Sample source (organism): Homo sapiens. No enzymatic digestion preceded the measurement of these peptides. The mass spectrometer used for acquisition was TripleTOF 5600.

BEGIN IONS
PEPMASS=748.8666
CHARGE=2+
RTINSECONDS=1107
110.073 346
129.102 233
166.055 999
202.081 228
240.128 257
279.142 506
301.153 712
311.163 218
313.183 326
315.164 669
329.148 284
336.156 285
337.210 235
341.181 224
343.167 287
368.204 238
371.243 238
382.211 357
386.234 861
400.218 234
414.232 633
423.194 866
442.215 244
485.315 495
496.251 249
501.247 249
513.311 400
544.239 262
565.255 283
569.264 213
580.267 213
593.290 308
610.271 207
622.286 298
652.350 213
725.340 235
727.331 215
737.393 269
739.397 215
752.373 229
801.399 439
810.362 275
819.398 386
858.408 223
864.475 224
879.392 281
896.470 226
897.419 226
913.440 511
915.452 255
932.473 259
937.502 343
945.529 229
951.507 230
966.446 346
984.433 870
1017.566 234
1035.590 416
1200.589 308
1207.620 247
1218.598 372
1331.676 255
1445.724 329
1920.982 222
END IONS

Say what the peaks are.
166.055	y1
279.142	y2
301.153	SNV internal
315.164	b3
336.156	y3
400.218	SNVV internal
414.232	b4
423.194	y4
513.311	b5
565.255	y6
622.286	y7
810.362	y9
858.408	b9-NH3
879.392	y10-H2O
915.452	b10-NH3
932.473	b10
984.433	y11
1200.589	b14-H2O
1218.598	b14
1331.676	b15

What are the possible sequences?
ISNVVSSSTGAASGIM(ox)
Estimated probability: 99%
Other possibilities: none close

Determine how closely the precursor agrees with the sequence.
The calculated value is m/z 748.8667, and the resulting error is -0.1 ppm.

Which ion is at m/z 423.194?
For m/z 423.194, the assignment is y4: the last 4 residues (SGIM), charge 1+.